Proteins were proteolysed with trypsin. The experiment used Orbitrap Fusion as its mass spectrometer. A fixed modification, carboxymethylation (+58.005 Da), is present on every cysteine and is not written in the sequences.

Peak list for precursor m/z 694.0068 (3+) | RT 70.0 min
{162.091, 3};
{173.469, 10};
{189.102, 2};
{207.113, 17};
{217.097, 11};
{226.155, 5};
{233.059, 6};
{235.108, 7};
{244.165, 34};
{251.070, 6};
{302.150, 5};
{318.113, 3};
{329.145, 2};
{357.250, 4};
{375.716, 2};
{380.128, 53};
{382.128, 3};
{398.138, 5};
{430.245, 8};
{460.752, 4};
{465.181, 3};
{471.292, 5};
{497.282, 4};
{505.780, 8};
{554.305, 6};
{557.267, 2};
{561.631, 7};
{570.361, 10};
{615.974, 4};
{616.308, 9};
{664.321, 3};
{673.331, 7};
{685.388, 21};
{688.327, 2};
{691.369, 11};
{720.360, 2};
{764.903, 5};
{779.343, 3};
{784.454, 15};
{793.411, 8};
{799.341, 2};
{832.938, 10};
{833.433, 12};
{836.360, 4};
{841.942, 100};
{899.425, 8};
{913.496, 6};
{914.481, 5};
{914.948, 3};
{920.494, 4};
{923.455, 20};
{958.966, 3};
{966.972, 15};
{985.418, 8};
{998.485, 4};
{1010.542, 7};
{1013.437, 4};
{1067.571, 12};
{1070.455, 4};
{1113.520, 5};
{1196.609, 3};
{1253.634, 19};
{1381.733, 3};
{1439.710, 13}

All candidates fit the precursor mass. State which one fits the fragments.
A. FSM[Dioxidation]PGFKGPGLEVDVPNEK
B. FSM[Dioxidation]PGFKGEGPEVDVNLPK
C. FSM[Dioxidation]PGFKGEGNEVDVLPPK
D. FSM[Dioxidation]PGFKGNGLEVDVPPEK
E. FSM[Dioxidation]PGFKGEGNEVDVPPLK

B
Compare the matched b and y ions: 11 for A, 23 for B, 17 for C, 11 for D and 17 for E.

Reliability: probable, 90%
Ions assigned: 244.17 y2, 357.25 y3, 471.29 y4, 570.36 y5, 685.39 y6, 784.45 y7, 913.50 y8, 1010.54 y9, 505.78 y9++, 1067.57 y10, 1196.61 y11, 1253.63 y12, 1381.73 y13, 691.37 y13++, 764.90 y14++, 793.41 y15++, 841.94 y16++, 561.63 y16+++, 923.46 y17++, 615.97 y17+++, 966.97 y18++, 235.11 b2, 398.14 b3, 1013.44 b9, 1070.46 b10, 226.16 y2-H2O, 832.94 y16-H2O++, 833.43 y16-NH3++, 914.95 y17-NH3++, 217.10 b2-H2O, 380.13 b3-H2O, 207.11 a2, 688.33 p-NH3+++, 233.06 internal SM[Dioxidation]-H2O, 251.07 internal SM[Dioxidation], 302.15 internal PGF, 318.11 internal M[Dioxidation]PG, 329.15 internal DVN, 430.25 internal PGFK, 465.18 internal M[Dioxidation]PGF, 616.31 internal PGFKGE